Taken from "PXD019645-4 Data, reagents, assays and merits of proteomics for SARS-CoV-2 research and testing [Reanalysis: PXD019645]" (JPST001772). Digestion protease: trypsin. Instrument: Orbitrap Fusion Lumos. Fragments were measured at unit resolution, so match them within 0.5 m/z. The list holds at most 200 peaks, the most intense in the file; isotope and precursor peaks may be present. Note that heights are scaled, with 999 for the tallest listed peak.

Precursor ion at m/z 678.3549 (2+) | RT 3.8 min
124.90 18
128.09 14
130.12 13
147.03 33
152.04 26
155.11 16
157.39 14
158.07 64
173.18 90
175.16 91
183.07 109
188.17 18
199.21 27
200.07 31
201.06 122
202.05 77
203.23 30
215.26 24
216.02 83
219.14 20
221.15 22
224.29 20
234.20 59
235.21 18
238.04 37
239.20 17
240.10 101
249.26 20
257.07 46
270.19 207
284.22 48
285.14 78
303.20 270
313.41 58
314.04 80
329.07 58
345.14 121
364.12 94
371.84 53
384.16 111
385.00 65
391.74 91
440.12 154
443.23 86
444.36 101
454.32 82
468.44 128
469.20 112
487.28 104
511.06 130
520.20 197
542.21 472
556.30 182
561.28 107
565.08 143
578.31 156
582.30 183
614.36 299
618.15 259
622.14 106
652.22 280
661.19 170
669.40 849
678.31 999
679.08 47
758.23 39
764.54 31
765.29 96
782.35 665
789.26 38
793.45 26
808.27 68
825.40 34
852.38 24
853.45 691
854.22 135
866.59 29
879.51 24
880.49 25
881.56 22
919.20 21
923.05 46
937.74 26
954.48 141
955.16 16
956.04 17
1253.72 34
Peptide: LSSNTALTQHQR
Probability: 0.99
Other candidates: none
Modifications: none; Mass error: -0.1 ppm; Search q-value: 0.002; Neutral mass: 1354.695 Da
Ion assignments: 158.07 y1-NH3, 173.18 a2, 175.16 y1, 183.07 b2-H2O, 201.06 b2, 270.19 b3-H2O, 285.14 y2-H2O, 303.20 y2, 384.16 b4-H2O, 391.74 y6 2+, 440.12 y3, 556.30 b6-H2O, 578.31 y10 2+, 764.54 y6-H2O, 765.29 y6-NH3, 782.35 y6, 853.45 y7, 954.48 y8